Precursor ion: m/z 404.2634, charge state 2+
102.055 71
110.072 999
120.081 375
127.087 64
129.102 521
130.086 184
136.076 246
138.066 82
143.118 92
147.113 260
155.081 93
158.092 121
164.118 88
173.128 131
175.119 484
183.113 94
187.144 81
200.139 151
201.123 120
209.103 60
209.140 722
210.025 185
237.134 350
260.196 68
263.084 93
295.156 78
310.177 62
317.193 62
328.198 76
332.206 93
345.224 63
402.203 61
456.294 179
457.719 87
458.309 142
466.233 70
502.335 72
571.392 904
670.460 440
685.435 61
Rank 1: HVLLGLR
Confidence: 0.99
PTMs: none
Theoretical neutral mass: 806.5127 Da
Cleavages seen: 5 of 6
Protein: FERM domain-containing protein 8 (Frmd8, Q3UFK8)
Position in protein: 311-317
Taxon: Mus musculus
Neutral mass: 806.512 Da
Fragment annotation: 110.072 -> imm(H), 158.092 -> y1-NH3, 175.119 -> y1, 209.140 -> a2, 237.134 -> b2, 328.198 -> y3-NH3, 332.206 -> b3-H2O, 345.224 -> y3, 458.309 -> y4, 571.392 -> y5, 670.460 -> y6

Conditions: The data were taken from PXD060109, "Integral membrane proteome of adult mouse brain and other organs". Organism of origin: Mus musculus. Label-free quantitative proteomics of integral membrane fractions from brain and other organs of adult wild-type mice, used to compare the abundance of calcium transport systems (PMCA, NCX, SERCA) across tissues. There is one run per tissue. Experimental condition: genotype: wild type; material: lung; extract: integral membrane fraction (carbonate-extracted); time: adult. Enzymatic digestion was performed using trypsin.